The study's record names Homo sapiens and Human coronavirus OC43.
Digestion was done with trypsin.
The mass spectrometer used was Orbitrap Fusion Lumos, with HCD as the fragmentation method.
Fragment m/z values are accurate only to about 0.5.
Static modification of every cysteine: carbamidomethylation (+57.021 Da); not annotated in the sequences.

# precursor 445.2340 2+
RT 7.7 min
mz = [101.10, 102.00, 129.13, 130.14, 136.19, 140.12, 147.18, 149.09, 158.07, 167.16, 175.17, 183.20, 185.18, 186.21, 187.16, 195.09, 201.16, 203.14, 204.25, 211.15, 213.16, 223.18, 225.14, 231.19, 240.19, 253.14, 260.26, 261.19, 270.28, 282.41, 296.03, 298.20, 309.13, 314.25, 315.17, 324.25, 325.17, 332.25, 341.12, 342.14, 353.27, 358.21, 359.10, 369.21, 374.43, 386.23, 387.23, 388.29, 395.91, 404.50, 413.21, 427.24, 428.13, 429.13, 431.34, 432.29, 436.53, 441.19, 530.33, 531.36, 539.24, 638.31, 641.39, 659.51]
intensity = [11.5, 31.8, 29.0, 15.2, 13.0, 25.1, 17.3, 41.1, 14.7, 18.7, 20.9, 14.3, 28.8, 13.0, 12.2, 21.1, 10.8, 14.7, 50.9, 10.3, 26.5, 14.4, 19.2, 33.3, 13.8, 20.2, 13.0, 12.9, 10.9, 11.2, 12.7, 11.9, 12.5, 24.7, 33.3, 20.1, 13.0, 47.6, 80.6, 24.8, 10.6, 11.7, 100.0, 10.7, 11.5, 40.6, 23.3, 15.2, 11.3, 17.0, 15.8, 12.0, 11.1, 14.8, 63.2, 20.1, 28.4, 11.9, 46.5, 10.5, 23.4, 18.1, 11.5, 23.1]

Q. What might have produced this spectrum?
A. ETEVVQGK
Chance of being right: 0.99

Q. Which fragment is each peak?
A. 431.34 y4+, 204.25 y2+, 332.25 y3+ or a3+, 530.33 y5+, 231.19 b2+, 102.00 a1+, 436.53 parent-H2O++, 213.16 b2-H2O+, 314.25 y3-H2O+, 659.51 y6+, 432.29 y4+ M+1, 147.18 y1+, 203.14 a2+, 531.36 y5+ M+1

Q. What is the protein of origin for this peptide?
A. Trophoblast glycoprotein (TPBG, Q13641, Homo sapiens), residues 311 to 318.

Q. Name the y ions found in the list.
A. y1, y2, y4, y5 and y6.